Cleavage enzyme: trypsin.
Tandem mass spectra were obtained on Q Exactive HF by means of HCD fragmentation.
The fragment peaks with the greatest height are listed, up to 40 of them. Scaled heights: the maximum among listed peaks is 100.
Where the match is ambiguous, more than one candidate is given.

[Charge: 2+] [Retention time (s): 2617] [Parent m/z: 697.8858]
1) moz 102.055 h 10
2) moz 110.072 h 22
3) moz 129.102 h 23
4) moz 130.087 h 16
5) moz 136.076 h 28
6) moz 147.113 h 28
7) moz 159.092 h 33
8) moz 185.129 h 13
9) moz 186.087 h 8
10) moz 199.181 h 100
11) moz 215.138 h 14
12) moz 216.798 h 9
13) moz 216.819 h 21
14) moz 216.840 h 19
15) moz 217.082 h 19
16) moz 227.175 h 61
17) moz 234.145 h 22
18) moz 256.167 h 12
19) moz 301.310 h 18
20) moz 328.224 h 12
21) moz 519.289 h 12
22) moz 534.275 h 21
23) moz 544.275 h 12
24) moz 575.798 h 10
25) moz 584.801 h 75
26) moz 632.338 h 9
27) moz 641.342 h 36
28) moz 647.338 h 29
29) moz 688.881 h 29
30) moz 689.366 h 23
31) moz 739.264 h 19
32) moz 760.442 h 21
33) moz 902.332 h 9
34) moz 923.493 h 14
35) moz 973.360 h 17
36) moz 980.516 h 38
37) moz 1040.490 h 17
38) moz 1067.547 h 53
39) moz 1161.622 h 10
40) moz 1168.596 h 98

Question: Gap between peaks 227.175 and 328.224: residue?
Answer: The step is 101.049; threonine (T) has residue mass 101.048 and matches it.

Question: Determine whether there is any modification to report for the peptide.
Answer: The answer is no.

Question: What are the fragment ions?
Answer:
- 147.113: y1+ +K
- 234.145: y2+ +S
- 519.289: y4+ +RE
- 923.493: y7+ +YLQ
- 980.516: y8+ +G
- 1067.547: y9+ +S
- 534.275: y9++
- 1168.596: y10+ +T
- 584.801: y10++
- 641.342: y11++ +L
- 227.175: b2+ +LL
- 328.224: b3+ +T
- 1161.622: b10+
- 129.102: y1-H2O+
- 130.087: y1-NH3+
- 575.798: y10-H2O++
- 632.338: y11-H2O++
- 199.181: a2+
- 688.881: prec-H2O++
- 689.366: prec-NH3++
- 215.138: internal LT
- 217.082: internal ES
- 102.055: E immonium
- 136.076: Y immonium

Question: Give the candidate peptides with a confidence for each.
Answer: LLTSGYLQRESK (prob. 99%)

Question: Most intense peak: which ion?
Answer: Identity of m/z 199.181: a2+ - the first 2 residues (LL), charge 1+, minus CO.

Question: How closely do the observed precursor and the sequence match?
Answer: From the calculated m/z, 697.8855, an error of +0.4 ppm follows.